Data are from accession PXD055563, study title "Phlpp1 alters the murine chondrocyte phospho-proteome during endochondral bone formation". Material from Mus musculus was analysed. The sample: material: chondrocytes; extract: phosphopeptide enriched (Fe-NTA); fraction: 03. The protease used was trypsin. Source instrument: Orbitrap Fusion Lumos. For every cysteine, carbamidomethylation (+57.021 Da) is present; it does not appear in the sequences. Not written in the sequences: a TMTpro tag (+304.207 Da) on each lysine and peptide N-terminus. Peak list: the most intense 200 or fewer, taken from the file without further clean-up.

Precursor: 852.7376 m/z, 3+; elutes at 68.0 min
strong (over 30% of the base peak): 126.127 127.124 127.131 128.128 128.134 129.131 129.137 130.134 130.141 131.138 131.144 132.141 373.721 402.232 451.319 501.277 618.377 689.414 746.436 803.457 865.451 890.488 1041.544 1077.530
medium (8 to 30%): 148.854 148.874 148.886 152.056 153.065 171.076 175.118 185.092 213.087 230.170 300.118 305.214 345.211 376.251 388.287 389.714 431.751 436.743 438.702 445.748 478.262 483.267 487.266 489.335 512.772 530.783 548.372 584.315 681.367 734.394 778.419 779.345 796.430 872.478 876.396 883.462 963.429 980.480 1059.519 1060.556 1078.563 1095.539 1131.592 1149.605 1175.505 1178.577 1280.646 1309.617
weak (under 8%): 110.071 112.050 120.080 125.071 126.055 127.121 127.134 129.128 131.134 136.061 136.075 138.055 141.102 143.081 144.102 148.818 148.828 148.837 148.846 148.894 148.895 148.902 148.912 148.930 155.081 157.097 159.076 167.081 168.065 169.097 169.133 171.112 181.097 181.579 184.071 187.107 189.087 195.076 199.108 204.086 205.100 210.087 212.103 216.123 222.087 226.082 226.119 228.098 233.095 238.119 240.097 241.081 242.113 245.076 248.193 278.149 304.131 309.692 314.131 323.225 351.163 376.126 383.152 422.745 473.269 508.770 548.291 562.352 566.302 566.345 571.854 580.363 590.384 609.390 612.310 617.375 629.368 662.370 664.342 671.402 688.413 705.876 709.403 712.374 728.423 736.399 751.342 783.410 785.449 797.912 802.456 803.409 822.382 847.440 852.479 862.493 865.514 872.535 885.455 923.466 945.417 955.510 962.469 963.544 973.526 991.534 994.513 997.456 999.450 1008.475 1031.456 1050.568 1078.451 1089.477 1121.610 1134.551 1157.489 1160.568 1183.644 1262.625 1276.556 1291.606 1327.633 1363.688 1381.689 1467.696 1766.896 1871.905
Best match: ALEAGGSTSAMTPDSPPT[Phospho]PTQR 98%
Calculated mass: 2555.1899 Da
Error: +0.4 ppm
Matched intensity: 65%
Backbone bonds with an ion: 18 of 21
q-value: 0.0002
Protein: Interferon gamma receptor 1 (Ifngr1, P15261)
Location: 356-377
Protein's organism: Mus musculus
Precursor neutral mass: 2555.191 Da
Stretches of unproven order: P17-T18, P19-Q21
Identified fragments: 175.118 (y1); 501.277 (y4); 779.345 (y6); 876.396 (y7); 438.702 (y7++); 963.429 (y8); 1078.451 (y9); 1175.505 (y10); 1276.556 (y11); 376.251 (b1); 489.335 (b2); 618.377 (b3); 689.414 (b4); 746.436 (b5); 803.457 (b6); 890.488 (b7); 991.534 (b8); 1078.563 (b9); 1149.605 (b10); 1280.646 (b11); 1381.689 (b12); 483.267 (y4-H2O); 584.315 (y5-H3PO4); 681.367 (y6-H3PO4); 778.419 (y7-H3PO4); 389.714 (y7-H3PO4++); 865.451 (y8-H3PO4); 945.417 (y8-H2O); 980.480 (y9-H3PO4); 1077.530 (y10-H3PO4); 1157.489 (y10-H2O); 1178.577 (y11-H3PO4); 1309.617 (y12-H3PO4); 1467.696 (y14-H3PO4); 671.402 (b4-H2O); 728.423 (b5-H2O); 785.449 (b6-H2O); 872.478 (b7-H2O); 973.526 (b8-H2O); 1060.556 (b9-H2O); 1131.592 (b10-H2O); 1262.625 (b11-H2O); 1363.688 (b12-H2O); 590.384 (a3); 862.493 (a7); 963.544 (a8); 1050.568 (a9); 1121.610 (a10); 157.097 (int(SP-CO)); 159.076 (int(SA)); 167.081 (int(SP-H2O)); 171.076 (int(ST-H2O)); 171.112 (int(TP-CO)); 181.097 (int(TP-H2O)); 185.092 (int(SP)); 189.087 (int(ST)); 199.108 (int(TP)); 205.100 (int(MT-CO)); 213.087 (int(PD)); 233.095 (int(MT)); 300.118 (int(PDS)); 304.131 (int(AMT)); 376.126 (int(PPT[Phospho])); 305.214 (cleaved tag); 126.127 (tag reporter); 127.121 (tag reporter); 127.124 (tag reporter); 127.131 (tag reporter); 127.134 (tag reporter); 128.128 (tag reporter); 128.134 (tag reporter); 129.128 (tag reporter); 129.131 (tag reporter); 129.137 (tag reporter); 130.134 (tag reporter); 130.141 (tag reporter); 131.134 (tag reporter); 131.138 (tag reporter); 131.144 (tag reporter); 132.141 (tag reporter)